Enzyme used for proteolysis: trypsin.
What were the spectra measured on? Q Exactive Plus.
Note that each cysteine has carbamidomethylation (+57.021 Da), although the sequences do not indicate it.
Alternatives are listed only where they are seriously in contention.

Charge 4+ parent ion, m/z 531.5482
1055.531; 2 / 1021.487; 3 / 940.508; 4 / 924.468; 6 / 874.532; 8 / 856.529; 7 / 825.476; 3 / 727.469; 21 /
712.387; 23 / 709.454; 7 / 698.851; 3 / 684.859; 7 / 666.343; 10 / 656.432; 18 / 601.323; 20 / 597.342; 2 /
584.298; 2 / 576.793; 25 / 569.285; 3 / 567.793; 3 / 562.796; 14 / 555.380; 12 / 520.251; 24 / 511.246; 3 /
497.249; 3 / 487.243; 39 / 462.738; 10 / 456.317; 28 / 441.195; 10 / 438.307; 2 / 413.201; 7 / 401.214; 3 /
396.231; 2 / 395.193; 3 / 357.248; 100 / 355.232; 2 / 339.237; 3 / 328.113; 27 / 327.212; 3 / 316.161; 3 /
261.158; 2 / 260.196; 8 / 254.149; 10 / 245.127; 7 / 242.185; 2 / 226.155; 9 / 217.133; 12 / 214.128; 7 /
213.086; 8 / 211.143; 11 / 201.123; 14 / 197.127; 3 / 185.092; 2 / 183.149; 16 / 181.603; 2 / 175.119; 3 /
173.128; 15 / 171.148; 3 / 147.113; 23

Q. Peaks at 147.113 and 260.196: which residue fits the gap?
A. Difference 113.083, in line with leucine or isoleucine (L/I) (residue mass 113.084).

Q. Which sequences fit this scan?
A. GRICPKPDDLPFATVVPLK (99%)

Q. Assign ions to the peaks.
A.
147.113: y1
173.128: int(TV-CO)
183.149: int(LP-CO)
185.092: int(PD-CO)
197.127: int(VP)
201.123: int(TV)
211.143: int(LP)
213.086: int(PD)
214.128: b2
217.133: int(PF-CO)
226.155: int(PK)
242.185: y2-H2O
245.127: int(PF)
260.196: y2
327.212: b3
328.113: int(PDD)
339.237: y3-H2O
355.232: y7-H2O²⁺
357.248: y3
438.307: y4-H2O
441.195: int(PDDL)
456.317: y4
462.738: b8²⁺
487.243: b4
511.246: b9-H2O²⁺
520.251: b9²⁺
555.380: y5
567.793: b10-H2O²⁺
576.793: b10²⁺
584.298: b5
656.432: y6
666.343: int(PKPDDL)
698.851: b12²⁺
709.454: y7-H2O
712.387: b6
727.469: y7
856.529: y8-H2O
874.532: y8
924.468: b8
1021.487: b9-H2O

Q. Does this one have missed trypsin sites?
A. 1; cleavage was missed after R2.

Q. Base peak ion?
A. It is y3 at m/z 357.248: the last 3 residues (PLK), charge 1+.

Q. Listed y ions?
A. y1, y2, y3, y4, y5, y6, y7 and y8.

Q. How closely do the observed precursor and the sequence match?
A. Theoretical m/z 531.5475; mass error +1.3 ppm.